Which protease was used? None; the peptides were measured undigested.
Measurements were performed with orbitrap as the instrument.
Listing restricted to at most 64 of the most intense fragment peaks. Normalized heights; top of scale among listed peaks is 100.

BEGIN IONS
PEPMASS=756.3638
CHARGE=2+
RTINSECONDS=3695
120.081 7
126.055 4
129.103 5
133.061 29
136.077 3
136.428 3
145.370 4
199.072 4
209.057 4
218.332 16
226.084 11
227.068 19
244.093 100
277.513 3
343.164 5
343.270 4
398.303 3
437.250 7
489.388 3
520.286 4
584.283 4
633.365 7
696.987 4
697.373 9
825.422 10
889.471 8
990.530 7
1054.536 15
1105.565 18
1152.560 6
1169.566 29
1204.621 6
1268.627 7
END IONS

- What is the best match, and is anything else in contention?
  DQVDTQQLM[Oxidation]RVY
P(correct): 0.99

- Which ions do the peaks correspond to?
  m/z 136.077: Imm-Y
m/z 226.084: b2-H2O+
m/z 227.068: b2-NH3+
m/z 244.093: b2+
m/z 343.164: b3+
m/z 437.250: y3+
m/z 520.286: y4-CH4SO+
m/z 584.283: y4+
m/z 697.373: y5+
m/z 825.422: y6+
m/z 1054.536: y8+
m/z 1105.565: y9-CH4SO+
m/z 1169.566: y9+
m/z 1268.627: y10+